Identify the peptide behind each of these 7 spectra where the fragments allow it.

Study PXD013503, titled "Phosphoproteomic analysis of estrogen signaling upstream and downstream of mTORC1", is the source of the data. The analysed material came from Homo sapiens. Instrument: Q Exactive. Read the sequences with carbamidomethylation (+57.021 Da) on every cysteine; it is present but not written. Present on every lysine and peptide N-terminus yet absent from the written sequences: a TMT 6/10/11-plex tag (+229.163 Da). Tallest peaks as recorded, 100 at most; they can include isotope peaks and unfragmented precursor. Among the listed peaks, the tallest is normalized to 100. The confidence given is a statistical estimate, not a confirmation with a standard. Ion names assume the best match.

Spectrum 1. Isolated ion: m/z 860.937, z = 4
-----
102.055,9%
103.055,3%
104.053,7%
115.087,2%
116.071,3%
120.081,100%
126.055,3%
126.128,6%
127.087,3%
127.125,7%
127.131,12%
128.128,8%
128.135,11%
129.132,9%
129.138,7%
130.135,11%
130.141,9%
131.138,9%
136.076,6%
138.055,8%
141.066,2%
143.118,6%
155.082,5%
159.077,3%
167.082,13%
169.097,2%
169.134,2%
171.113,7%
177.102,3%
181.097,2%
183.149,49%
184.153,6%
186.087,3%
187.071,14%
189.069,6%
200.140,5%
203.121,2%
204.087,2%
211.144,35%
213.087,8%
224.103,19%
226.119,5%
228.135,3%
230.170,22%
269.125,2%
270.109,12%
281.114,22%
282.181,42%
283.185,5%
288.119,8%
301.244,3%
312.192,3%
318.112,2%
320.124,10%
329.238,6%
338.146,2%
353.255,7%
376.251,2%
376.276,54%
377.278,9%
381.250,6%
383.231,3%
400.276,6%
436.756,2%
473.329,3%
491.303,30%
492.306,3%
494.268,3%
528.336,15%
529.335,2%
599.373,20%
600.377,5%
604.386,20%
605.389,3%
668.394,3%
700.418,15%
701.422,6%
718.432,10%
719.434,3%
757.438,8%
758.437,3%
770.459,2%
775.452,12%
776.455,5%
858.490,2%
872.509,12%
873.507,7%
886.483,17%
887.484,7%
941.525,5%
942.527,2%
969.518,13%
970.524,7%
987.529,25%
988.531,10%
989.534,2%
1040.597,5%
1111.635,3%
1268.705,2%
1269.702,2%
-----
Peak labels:
376.276	y1 +K
491.303	y2 +D
604.386	y3 +L
718.432	y4 +N
775.452	y5 +G
872.509	y6 +P
436.756	y6(2+)
329.238	b1 +V
400.276	b2 +A
528.336	b3 +Q
599.373	b4 +A
700.418	b5 +T
757.438	b6 +G
886.483	b7 +E
987.529	b8 +T
1268.705	b11 +PIA
941.525	y7-98
1040.597	y8-98
1111.635	y9-98
969.518	b8-18
301.244	a1
858.490	a7
127.087	internal-PG-28
141.066	internal-TG-18
143.118	internal-AV-28
155.082	internal-PG
159.077	internal-TG
171.113	internal-AV
183.149	internal-PI-28
186.087	internal-NA
187.071	internal-GE
189.069	internal-MG
200.140	internal-LN-28
211.144	internal-PI
228.135	internal-LN
269.125	internal-PGN
270.109	internal-TGE-18
282.181	internal-PIA
288.119	internal-TGE
312.192	internal-TPI
318.112	internal-MGE
320.124	internal-FGD
381.250	internal-PIAV
383.231	internal-TPIA
102.055	imm E
104.053	imm M
120.081	imm F
230.170	tag ion
126.128	reporter
127.125	reporter
127.131	reporter
128.128	reporter
128.135	reporter
129.132	reporter
129.138	reporter
130.135	reporter
130.141	reporter
131.138	reporter
184.153	internal-PI-28 13C
283.185	internal-PIA 13C
377.278	y1 13C
492.306	y2 13C
529.335	b3 13C
600.377	b4 13C
605.389	y3 13C
701.422	b5 13C
719.434	y4 13C
758.437	b6 13C
776.455	y5 13C
873.507	y6 13C
887.484	b7 13C
942.527	y7-98 13C
970.524	b8-18 13C
988.531	b8 13C
989.534	b8 13C2
1269.702	b11 13C
Top hit: VAQATGETPIAVMGEFGDLNAVS[Phospho]PGNLDK via the M+1 peak
Confidence in the match: 0.99
Other possibilities: -

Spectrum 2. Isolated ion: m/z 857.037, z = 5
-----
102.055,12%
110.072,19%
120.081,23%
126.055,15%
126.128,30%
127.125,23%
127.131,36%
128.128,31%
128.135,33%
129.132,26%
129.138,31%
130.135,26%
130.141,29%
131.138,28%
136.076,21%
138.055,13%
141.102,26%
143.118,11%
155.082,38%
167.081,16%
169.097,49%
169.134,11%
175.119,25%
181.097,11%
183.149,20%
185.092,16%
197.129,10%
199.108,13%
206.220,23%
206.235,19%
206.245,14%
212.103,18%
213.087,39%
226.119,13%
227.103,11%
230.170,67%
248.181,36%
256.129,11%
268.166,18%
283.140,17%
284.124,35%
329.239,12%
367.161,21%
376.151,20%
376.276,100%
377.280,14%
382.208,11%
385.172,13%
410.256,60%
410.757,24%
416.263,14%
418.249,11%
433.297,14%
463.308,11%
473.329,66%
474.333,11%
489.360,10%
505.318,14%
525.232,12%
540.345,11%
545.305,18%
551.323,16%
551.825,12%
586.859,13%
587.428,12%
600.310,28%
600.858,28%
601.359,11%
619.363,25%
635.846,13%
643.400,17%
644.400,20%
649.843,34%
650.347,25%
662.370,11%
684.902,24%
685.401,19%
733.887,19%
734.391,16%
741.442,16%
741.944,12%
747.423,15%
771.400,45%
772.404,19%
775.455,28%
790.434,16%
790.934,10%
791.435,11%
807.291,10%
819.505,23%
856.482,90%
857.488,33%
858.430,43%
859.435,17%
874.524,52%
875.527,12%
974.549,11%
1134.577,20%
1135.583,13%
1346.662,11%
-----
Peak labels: nothing assigned
Top hit: unidentified

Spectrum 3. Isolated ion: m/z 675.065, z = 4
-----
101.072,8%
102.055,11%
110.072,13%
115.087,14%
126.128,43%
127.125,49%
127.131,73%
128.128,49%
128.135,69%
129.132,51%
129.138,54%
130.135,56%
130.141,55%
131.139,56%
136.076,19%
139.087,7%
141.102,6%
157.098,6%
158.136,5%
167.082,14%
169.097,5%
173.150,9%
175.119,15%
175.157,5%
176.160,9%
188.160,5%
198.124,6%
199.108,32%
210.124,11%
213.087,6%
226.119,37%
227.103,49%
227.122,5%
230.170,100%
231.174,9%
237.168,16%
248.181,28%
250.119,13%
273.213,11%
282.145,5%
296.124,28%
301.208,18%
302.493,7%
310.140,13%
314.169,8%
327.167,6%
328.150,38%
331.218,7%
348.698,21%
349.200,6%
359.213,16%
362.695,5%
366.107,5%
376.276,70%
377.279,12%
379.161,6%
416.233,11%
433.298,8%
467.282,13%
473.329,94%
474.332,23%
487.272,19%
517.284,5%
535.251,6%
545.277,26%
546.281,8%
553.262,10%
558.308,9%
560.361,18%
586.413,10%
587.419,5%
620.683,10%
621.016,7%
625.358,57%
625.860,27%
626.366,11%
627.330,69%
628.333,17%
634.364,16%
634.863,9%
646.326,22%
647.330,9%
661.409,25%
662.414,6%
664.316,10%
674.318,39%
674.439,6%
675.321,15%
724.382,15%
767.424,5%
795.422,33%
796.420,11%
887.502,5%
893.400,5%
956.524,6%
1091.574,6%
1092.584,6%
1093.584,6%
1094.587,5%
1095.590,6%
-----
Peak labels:
376.276	y1 +K
473.329	y2 +P
237.168	y2(2+)
560.361	y3 +S
661.409	y4 +T
887.502	y6 +PE
359.213	b1 +E
416.233	b2 +G
487.272	b3 +A
558.308	b4 +A
893.400	b7 +S[Phospho]PA
956.524	y7-98
627.330	b5-98
724.382	b6-98
795.422	b7-98
310.140	internal-PET-18
327.167	internal-TPQ
328.150	internal-PET
366.107	internal-PTS[Phospho]
553.262	internal-PETPQ
101.072	imm Q
102.055	imm E
230.170	tag ion
126.128	reporter
127.125	reporter
127.131	reporter
128.128	reporter
128.135	reporter
129.132	reporter
129.138	reporter
130.135	reporter
130.141	reporter
131.139	reporter
231.174	tag ion 13C
377.279	y1 13C
474.332	y2 13C
628.333	b5-98 13C
662.414	y4 13C
796.420	b7-98 13C
Top hit: EGAAS[Phospho]PAPETPQPTS[Phospho]PETSPK
Confidence in the match: 0.55
Other possibilities: EGAAS[Phospho]PAPET[Phospho]PQPTSPETSPK - 0.40
The peaks do not settle the modification site.

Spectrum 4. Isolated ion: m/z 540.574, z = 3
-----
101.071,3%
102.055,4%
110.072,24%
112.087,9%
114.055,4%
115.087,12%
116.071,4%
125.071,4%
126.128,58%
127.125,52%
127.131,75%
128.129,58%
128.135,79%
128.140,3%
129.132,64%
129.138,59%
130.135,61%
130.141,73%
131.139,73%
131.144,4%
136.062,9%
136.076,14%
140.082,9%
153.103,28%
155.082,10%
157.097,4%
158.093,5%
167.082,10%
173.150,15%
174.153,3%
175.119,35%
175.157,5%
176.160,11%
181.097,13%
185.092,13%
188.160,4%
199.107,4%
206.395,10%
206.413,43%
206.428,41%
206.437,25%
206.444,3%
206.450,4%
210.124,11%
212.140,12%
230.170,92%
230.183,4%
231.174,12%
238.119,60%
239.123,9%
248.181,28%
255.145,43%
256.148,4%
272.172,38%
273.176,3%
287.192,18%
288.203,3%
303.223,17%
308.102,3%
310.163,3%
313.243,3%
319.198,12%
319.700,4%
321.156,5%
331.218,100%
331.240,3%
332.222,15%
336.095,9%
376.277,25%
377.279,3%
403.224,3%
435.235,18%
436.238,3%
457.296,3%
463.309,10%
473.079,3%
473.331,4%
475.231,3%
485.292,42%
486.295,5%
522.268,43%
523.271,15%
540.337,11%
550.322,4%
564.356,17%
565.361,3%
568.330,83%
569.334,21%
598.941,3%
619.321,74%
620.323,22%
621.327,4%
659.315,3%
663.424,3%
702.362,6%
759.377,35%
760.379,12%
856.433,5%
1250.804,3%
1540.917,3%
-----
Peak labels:
175.119	y1 +R
272.172	y2 +P
435.235	y3 +Y
522.268	y4 +S
619.321	y5 +P
310.163	y5(2+)
331.218	b1 +T
485.292	b3 +PG
158.093	y1-17
255.145	y2-17
702.362	y6-98
759.377	y7-98
856.433	y8-98
568.330	b4-98
303.223	a1
457.296	a3
155.082	internal-PG
157.097	internal-PS-28
167.082	internal-PS-18
185.092	internal-PS
336.095	internal-PGT[Phospho]
112.087	imm R-17
136.076	imm Y
230.170	tag ion
126.128	reporter
127.125	reporter
127.131	reporter
128.129	reporter
128.135	reporter
128.140	reporter
129.132	reporter
129.138	reporter
130.135	reporter
130.141	reporter
131.139	reporter
131.144	reporter
231.174	tag ion 13C
256.148	y2-17 13C
273.176	y2 13C
332.222	b1 13C
436.238	y3 13C
486.295	b3 13C
523.271	y4 13C
569.334	b4-98 13C
620.323	y5 13C
621.327	y5 13C2
760.379	y7-98 13C
Top hit: TPGT[Phospho]PGT[Phospho]PSYPR
Confidence in the match: 0.99
Other possibilities: -

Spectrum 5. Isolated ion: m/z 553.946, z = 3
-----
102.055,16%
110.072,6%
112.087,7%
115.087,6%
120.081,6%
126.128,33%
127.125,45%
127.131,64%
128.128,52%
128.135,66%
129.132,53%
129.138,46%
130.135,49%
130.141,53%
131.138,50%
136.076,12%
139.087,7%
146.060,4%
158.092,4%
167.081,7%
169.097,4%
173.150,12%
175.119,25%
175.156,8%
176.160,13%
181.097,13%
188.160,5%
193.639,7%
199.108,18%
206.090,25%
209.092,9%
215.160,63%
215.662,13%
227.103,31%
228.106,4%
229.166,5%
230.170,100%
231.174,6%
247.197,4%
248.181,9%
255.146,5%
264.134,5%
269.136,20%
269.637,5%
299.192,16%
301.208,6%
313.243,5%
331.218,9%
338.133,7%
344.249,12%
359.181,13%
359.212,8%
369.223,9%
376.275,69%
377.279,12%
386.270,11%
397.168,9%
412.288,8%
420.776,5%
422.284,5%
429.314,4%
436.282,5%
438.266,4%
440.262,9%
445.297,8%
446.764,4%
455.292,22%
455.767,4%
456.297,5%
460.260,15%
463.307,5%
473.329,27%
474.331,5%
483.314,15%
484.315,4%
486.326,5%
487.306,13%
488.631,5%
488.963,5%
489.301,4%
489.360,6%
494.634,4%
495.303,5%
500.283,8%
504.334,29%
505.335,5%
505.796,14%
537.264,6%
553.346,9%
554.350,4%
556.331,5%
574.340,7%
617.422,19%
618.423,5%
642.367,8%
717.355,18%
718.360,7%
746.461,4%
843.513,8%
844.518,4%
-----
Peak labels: nothing assigned
Top hit: no reliable match

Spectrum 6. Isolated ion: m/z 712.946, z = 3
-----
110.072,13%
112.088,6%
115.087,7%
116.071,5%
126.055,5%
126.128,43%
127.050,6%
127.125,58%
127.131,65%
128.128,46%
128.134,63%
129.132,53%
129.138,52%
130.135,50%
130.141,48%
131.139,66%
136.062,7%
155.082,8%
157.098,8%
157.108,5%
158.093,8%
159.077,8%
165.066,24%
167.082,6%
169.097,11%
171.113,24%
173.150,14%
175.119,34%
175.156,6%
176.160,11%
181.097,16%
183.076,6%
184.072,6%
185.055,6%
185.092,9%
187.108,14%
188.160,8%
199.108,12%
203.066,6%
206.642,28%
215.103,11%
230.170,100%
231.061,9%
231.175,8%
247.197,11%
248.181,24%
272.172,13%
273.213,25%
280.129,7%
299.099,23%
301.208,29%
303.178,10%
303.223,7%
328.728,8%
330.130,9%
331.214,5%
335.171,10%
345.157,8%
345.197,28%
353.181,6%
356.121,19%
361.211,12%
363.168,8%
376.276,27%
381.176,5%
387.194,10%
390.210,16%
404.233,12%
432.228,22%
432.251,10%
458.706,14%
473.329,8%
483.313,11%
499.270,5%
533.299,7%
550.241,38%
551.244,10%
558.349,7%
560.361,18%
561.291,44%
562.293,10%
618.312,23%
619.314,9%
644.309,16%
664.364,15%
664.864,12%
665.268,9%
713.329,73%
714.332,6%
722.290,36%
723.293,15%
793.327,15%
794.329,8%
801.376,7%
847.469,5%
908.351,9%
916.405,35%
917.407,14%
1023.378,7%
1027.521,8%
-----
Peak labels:
175.119	y1 +R
303.178	y3 +GA
390.210	y4 +S
550.241	y5 +C
665.268	y6 +D
722.290	y7 +G
793.327	y8 +A
908.351	y9 +D
1023.378	y10 +D
361.211	b1 +M
432.251	b2 +A
561.291	b3 +E
618.312	b4 +G
157.108	y1-18
158.093	y1-17
801.376	b7-98
916.405	b8-98
533.299	a3
330.130	internal-DVD
112.088	imm R-17
230.170	tag ion
126.128	reporter
127.125	reporter
127.131	reporter
128.128	reporter
128.134	reporter
129.132	reporter
129.138	reporter
130.135	reporter
130.141	reporter
131.139	reporter
231.175	tag ion 13C
551.244	y5 13C
562.293	b3 13C
619.314	b4 13C
723.293	y7 13C
794.329	y8 13C
917.407	b8-98 13C
Top hit: MAEGGS[Phospho]GDVDDAGDCSGAR via the M+1 peak
Confidence in the match: 0.99
Other possibilities: -

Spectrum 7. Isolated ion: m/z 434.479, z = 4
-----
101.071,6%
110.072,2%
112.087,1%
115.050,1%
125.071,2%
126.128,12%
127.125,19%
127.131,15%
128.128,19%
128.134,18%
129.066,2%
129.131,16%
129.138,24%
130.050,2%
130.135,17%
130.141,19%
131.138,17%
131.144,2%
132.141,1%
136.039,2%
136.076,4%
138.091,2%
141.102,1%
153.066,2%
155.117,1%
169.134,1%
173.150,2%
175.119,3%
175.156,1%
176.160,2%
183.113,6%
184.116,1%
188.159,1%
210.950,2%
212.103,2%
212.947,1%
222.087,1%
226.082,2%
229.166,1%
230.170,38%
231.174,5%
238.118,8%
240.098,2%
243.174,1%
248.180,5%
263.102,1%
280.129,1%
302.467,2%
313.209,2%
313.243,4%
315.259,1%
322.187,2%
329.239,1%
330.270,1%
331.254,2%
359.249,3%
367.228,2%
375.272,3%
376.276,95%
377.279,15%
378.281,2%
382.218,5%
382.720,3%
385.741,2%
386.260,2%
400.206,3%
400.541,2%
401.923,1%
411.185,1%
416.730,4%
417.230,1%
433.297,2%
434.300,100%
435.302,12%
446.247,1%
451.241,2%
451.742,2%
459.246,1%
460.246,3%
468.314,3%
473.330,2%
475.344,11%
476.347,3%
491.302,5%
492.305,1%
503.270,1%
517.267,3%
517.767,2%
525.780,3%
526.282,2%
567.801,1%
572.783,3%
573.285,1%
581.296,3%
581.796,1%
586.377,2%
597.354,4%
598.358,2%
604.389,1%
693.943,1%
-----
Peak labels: nothing assigned
Top hit: not identified